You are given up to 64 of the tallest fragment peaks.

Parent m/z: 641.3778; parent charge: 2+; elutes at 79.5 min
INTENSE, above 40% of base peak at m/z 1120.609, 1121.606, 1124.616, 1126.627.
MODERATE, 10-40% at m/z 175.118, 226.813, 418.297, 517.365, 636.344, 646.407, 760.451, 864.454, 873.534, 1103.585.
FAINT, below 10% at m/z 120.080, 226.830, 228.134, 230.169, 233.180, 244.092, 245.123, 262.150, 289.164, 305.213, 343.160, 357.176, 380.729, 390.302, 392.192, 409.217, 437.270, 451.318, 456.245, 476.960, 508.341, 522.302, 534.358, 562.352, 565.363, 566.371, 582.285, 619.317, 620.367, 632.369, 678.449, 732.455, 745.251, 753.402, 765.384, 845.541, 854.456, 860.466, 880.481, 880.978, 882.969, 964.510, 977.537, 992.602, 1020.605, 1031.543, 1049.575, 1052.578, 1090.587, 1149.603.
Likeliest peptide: (+304.21)-LVENLFSR
ID confidence: very strong
Modified residues: a TMTpro tag on the N-terminus | Formula: C52[13C]7H97N13[15N]2O16 | Intensity explained: 32% | Bonds covered: 7 of 7
What each peak is:
760.451: b4
636.344: y5
873.534: b5
418.297: b1
864.454: y7
175.118: y1
517.365: b2
646.407: b3
120.080: immonium F
305.213: intact tag
765.384: y6
390.302: a1
632.369: p-H2O(2+)
245.123: y2-NH3
1020.605: b6
522.302: y4
392.192: y3-NH3
262.150: y2
619.317: y5-NH3
343.160: internal-VEN
845.541: a5
409.217: y3
732.455: a4
357.176: internal-ENL
456.245: internal-VENL
992.602: a6

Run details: The protein sample was treated with trypsin for digestion. Instrument: Orbitrap Fusion Lumos.